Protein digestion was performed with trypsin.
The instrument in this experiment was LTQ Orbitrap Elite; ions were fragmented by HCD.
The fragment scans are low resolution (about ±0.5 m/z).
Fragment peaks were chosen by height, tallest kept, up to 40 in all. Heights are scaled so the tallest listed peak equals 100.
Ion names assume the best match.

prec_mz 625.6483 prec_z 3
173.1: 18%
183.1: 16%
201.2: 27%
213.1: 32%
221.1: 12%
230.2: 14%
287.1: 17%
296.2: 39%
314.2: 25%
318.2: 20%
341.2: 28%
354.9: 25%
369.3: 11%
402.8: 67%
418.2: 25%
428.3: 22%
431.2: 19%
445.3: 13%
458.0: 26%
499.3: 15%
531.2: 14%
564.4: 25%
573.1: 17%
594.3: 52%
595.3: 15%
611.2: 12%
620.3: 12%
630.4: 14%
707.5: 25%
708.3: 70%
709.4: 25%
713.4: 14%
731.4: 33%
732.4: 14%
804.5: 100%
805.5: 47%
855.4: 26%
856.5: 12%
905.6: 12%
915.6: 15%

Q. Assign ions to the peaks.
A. 318.2 (y3 +NGK), 431.2 (y4 +L), 594.3 (y5 +Y), 707.5 (y6 +I), 804.5 (y7 +P), 402.8 (y7^2), 573.1 (y10^2 +PDQ), 630.4 (y11^2 +D), 201.2 (b2 +IS), 314.2 (b3 +I), 445.3 (b4 +M), 731.4 (b8), 183.1 (b2-H2O), 296.2 (b3-H2O), 713.4 (b8-H2O), 173.1 (a2), 595.3 (y5 13C), 732.4 (b8 13C), 805.5 (y7 13C)

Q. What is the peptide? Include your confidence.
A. ISIMGGGDPDQPIYLNGK, 0.99

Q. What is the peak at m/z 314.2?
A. The annotation at m/z 314.2 is b3, which stands for the first 3 residues (ISI), charge 1+.

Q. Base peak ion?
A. Ion: y7. m/z: 804.5. Corresponds to the last 7 residues (PIYLNGK), charge 1+.

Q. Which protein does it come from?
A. MurNAc-LAA domain-containing protein (Ccel_2221, B8I4Q9, Ruminiclostridium cellulolyticum), residues 452 to 469.

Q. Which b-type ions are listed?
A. b2, b3, b4 and b8.